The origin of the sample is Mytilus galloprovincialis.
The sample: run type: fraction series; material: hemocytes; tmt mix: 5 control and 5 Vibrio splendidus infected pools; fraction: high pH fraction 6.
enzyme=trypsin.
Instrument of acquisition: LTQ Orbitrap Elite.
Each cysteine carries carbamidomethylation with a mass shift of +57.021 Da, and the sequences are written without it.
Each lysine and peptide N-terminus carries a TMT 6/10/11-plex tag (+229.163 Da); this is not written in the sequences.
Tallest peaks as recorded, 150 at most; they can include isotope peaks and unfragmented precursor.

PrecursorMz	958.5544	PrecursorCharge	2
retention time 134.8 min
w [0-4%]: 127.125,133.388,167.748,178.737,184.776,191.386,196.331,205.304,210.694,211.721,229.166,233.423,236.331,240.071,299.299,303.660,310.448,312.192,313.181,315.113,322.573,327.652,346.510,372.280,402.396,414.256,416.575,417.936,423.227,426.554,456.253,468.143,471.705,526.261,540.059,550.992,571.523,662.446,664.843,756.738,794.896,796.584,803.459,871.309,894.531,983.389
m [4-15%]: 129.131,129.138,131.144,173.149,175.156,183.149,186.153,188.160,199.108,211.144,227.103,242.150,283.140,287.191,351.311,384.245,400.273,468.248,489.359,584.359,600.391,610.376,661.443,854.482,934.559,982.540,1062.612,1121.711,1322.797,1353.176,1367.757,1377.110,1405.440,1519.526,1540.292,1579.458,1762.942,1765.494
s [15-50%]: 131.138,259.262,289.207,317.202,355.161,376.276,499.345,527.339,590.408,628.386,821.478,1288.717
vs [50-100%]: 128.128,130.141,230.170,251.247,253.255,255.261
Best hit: SPLTPEQICATLK, very strong
Modifications: only the fixed ones
Elemental formula: C79[13C]8H148N18[15N]2O25S
Monoisotopic mass: 1915.0854 Da
Intensity explained: 55%
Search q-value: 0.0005
Precursor neutral mass: 1915.094 Da
Explained peaks:
reporter ion: 127.125
reporter ion: 128.128
reporter ion: 129.131
reporter ion: 129.138
reporter ion: 130.141
reporter ion: 131.138
reporter ion: 131.144
tag ion: 230.170
a_1: 289.207
int(PLT): 312.192
b_1: 317.202
int(PEQ): 355.161
y_1: 376.276
b_2: 414.256
int(PEQI): 468.248
y_2: 489.359
a_3: 499.345
b_3: 527.339
y_3: 590.408
a_4: 600.391
b_4-H2O: 610.376
b_4: 628.386
y_4: 661.443
y_4 13C: 662.446
y_5-H2O: 803.459
y_5: 821.478
b_6: 854.482
y_6: 934.559
b_7: 982.540
y_7: 1062.612
y_9: 1288.717